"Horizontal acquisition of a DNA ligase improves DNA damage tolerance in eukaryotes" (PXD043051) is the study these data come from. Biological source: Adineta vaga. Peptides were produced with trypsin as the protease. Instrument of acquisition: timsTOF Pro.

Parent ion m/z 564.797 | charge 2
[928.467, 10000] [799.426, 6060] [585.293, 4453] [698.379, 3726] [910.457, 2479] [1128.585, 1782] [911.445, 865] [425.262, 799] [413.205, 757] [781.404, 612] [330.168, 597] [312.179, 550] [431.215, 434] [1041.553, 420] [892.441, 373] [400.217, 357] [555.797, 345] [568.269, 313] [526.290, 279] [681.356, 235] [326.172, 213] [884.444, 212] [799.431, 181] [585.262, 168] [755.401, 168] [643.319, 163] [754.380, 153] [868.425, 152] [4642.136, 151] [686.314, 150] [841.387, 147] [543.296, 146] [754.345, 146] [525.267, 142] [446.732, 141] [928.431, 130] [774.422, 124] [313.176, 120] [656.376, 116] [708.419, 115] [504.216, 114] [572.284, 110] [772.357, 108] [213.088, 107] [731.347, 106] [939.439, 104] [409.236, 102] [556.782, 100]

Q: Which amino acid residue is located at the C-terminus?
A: Arginine [R].

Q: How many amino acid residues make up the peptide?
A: Number of residues: 9.

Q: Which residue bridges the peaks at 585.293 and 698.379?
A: A gap of 113.086 fits leucine or isoleucine (L/I), residue mass 113.084.

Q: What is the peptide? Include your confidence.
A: SIETIC[Carbamidomethyl]IHR [very high, 99%]

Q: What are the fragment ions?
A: 312.179: y2; 330.168: b3; 400.217: y6^2+; 413.205: b4-H2O; 425.262: y3; 431.215: b4; 504.216: ETIC[Carbamidomethyl] internal; 526.290: b5-H2O; 555.797: parent-H2O^2+; 568.269: y4-NH3; 585.293: y4; 681.356: y5-NH3; 686.314: b6-H2O; 698.379: y5; 799.426: y6; 910.457: y7-H2O; 911.445: y7-NH3; 928.467: y7; 1041.553: y8; 1128.585: parent

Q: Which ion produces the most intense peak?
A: m/z 928.467 is assigned as y7, that is, the last 7 residues (ETICIHR), charge 1+.

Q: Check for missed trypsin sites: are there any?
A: Zero.

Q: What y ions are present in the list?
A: y2, y3, y4, y5, y6, y7 and y8.